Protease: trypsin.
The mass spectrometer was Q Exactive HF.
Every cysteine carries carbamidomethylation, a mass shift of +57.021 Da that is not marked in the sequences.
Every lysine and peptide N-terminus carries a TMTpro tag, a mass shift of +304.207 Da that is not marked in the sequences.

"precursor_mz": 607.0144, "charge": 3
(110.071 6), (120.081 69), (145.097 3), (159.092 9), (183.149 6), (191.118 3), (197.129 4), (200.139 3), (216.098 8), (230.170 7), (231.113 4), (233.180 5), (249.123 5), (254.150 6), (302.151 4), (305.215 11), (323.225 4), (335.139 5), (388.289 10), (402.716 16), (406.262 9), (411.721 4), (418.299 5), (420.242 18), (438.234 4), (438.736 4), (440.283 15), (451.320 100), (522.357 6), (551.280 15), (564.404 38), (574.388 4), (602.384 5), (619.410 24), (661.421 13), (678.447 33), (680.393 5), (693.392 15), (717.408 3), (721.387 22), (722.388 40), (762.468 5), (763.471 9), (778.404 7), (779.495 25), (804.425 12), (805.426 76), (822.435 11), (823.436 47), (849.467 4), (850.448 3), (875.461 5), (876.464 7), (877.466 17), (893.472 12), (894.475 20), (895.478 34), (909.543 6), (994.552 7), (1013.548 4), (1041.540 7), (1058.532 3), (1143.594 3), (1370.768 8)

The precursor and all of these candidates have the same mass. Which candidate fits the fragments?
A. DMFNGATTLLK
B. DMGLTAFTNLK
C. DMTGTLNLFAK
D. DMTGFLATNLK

Answer: B (DMGLTAFTNLK).

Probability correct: 0.99
Fragment matches: 120.08 (F immonium); 216.10 (int(TN)); 231.11 (int(FT-H2O)); 249.12 (int(FT)); 302.15 (int(MGL)); 305.22 (tag ion); 420.24 (b1); 451.32 (y1); 551.28 (b2); 564.40 (y2); 661.42 (y3-NH3); 678.45 (y3); 693.39 (a4); 721.39 (b4); 762.47 (y4-NH3); 779.50 (y4); 804.43 (b5-H2O); 822.44 (b5); 875.46 (b6-H2O); 893.47 (b6); 909.54 (y5-NH3)